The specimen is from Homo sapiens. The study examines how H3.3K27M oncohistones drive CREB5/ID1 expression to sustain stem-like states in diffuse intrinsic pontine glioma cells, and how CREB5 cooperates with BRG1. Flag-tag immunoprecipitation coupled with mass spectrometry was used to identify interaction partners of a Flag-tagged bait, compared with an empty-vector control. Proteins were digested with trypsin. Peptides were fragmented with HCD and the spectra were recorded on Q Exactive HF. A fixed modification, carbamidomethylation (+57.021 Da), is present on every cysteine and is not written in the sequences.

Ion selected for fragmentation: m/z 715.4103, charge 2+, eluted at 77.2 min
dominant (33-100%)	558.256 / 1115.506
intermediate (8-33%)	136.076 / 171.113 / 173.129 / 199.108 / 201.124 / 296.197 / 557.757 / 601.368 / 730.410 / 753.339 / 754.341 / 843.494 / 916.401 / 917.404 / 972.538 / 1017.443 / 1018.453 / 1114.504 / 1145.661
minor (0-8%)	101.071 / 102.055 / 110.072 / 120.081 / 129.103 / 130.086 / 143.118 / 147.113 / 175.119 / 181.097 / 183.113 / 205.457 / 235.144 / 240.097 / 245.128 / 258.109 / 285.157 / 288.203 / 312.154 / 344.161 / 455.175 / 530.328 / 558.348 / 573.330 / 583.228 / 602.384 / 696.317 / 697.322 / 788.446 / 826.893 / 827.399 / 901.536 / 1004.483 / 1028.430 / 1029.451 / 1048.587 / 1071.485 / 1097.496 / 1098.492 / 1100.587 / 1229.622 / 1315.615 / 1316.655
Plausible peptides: {"AVNPFLADVDKLK": "90%"}
Modifications: none; Chemical formula: C66H108N16O19; Matched intensity: 13%; Bond coverage: 7 of 12; From protein: Cytoskeleton-associated protein 5 (CKAP5, Q14008); Measured neutral mass: 1428.806 Da; Order taken from the database: A1-V2, A7-D8, V9-L12
Peak identities: [(120.081, "imm(F)"), (129.103, "y_1-H2O"), (130.086, "y_1-NH3"), (143.118, "a_2"), (147.113, "y_1"), (171.113, "b_2"), (285.157, "b_3"), (573.330, "y_10(2+)"), (602.384, "y_5"), (788.446, "y_7"), (901.536, "y_8"), (1048.587, "y_9"), (1145.661, "y_10")]